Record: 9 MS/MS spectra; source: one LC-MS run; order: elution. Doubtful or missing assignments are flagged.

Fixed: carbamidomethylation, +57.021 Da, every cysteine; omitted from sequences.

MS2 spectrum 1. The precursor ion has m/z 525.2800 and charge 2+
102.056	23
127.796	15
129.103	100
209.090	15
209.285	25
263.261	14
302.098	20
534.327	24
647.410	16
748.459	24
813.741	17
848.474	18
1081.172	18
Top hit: DGETLTTKGK [90%]
Theoretical neutral mass: 1048.5401 Da
Mass error: +5.1 ppm
Share of listed intensity explained: 63%
Cleavages seen: 3 of 9
Protein's organism: Homo sapiens
Peak annotations:
102.056  imm. E
129.103  y1-H2O
302.098  b3
534.327  y5
647.410  y6
748.459  y7

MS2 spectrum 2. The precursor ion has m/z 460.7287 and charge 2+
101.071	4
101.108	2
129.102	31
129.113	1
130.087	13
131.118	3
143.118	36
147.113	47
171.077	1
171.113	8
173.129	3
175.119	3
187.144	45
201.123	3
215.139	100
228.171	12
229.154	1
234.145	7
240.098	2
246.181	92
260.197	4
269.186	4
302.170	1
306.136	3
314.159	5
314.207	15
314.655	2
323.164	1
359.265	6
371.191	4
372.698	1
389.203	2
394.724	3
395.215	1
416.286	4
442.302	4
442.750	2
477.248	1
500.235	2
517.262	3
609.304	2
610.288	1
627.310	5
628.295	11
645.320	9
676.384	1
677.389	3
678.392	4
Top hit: none found

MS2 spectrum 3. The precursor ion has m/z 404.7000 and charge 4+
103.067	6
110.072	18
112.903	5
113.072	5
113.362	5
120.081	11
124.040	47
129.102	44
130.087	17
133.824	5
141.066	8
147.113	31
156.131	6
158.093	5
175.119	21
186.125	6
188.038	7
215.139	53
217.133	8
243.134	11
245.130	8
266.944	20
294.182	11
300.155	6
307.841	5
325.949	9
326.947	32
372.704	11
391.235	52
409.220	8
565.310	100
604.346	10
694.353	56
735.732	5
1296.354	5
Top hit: none found

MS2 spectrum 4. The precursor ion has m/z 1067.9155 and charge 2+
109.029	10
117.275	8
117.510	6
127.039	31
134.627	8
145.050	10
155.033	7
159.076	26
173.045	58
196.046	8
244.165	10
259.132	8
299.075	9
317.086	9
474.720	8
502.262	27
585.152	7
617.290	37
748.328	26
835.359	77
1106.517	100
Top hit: no confident match

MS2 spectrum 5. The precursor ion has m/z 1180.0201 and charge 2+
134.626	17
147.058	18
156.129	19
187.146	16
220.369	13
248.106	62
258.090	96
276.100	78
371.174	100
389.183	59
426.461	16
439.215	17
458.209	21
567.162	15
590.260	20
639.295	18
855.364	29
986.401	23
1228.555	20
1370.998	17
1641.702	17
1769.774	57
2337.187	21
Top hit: no peptide assigned

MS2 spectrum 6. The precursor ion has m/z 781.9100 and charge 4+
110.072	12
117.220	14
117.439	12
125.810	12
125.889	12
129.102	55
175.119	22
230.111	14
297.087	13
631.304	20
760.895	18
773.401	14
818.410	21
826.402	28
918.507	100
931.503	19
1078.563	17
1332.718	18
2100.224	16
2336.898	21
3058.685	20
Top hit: unidentified

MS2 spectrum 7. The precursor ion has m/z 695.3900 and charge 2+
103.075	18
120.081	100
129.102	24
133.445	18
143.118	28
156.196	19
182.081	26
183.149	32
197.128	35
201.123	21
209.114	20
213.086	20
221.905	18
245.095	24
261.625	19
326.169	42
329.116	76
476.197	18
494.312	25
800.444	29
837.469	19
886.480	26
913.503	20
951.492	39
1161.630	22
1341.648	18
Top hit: none found

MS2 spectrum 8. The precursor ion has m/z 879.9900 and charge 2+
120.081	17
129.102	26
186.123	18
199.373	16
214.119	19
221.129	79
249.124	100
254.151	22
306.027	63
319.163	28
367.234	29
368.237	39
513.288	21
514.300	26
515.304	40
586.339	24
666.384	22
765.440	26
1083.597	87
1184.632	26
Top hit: no peptide assigned

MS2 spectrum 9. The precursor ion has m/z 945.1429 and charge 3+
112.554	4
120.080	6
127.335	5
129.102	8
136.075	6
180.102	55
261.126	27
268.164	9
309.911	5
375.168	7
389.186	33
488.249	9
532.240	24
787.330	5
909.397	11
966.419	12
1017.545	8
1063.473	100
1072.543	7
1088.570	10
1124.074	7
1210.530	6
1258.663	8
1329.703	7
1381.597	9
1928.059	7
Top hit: IM(+15.99)QVVDEKLPGLLGNFPGPFEEEMK [90%]
Theoretical neutral mass: 2832.4078 Da
Mass error: -0.3 ppm
Share of listed intensity explained: 68%
Cleavages seen: 9 of 24
Protein's organism: Homo sapiens
Peak annotations:
120.080  imm. F
129.102  y1-H2O
261.126  b2
268.164  internal LPG
375.168  internal M(+15.99)QV
389.186  b3
488.249  b4
532.240  y9 2+
909.397  y7
966.419  y8
1063.473  y9
1124.074  y20 2+
1210.530  y10
1381.597  y12

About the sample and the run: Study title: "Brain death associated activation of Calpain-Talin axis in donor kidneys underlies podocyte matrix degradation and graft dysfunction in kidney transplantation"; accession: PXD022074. Sample organism: Homo sapiens. Digested with trypsin. Run on Q Exactive HF.